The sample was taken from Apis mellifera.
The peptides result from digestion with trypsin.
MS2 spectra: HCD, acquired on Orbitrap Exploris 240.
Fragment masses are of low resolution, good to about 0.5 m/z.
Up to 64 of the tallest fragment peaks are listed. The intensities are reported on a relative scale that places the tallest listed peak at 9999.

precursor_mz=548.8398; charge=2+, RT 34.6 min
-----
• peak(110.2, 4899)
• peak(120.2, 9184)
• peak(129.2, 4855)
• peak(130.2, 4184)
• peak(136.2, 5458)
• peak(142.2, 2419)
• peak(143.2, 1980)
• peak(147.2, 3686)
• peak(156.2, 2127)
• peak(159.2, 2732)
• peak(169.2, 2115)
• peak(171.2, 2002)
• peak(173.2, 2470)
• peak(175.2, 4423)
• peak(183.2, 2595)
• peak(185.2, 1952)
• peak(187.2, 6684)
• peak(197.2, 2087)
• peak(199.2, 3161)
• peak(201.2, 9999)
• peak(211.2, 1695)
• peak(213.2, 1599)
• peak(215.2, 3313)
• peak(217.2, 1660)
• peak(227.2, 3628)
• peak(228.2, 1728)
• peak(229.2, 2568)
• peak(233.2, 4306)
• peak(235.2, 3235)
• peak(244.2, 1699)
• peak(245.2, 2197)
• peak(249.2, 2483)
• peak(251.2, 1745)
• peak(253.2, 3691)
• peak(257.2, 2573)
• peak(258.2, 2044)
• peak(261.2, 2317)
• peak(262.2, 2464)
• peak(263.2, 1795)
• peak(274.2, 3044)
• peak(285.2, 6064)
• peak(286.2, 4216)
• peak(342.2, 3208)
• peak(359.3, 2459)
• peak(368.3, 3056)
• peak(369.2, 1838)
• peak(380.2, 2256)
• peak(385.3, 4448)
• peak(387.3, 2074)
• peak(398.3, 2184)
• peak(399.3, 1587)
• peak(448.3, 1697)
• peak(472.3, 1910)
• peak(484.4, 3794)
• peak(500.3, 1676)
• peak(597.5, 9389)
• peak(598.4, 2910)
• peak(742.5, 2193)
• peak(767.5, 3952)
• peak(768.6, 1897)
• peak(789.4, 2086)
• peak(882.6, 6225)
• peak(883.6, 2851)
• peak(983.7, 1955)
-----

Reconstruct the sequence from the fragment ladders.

The 2+ precursor ion, m/z 548.8398, has neutral mass 1095.665 Da.

y series, C-terminal residue first, counted from water plus a proton (19.018):
y1 175.2: +156.2 = R
y3 385.3: +210.1 = possibly L/I + P
y4 484.4: +99.1 = V
y5 597.5: +113.1 = L/I
y7 767.5: +170.0 = possibly A + V, or G + L/I
y8 882.6: +115.1 = D
y9 983.7: +101.1 = T
Remainder from the last y ion to MH+: 113.0 = L/I

Start at 1.007 (a proton) and follow the b series from the N-terminus:
b2 215.2: +214.2 = possibly D + V, or L/I + T
b4 387.3: +172.1 = possibly A + T, or D + G
b5 500.3: +113.0 = L/I

From b 387.3, y 767.5 and the neutral mass: 57.1 = G

The steps fix LTDGLLV[210.1 Da]R, where a mass stands for residues that they leave open. I and L are not distinguished.

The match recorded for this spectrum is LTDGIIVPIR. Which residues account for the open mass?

PI accounts for the 210.1 gap (calc. 210.137).
The whole peptide comes to 1095.665 Da, against 1095.665 measured.

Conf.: almost certain
Annotation: 175.2: y1+, 187.2: a2+, 197.2: b2-H2O+, 215.2: b2+, 359.3: a4+, 385.3: y3+, 387.3: b4+, 472.3: a5+, 484.4: y4+, 500.3: b5+, 597.5: y5+, 598.4: y5+ isotope, 767.5: y7+, 768.6: y7+ isotope, 882.6: y8+, 883.6: y8+ isotope, 983.7: y9+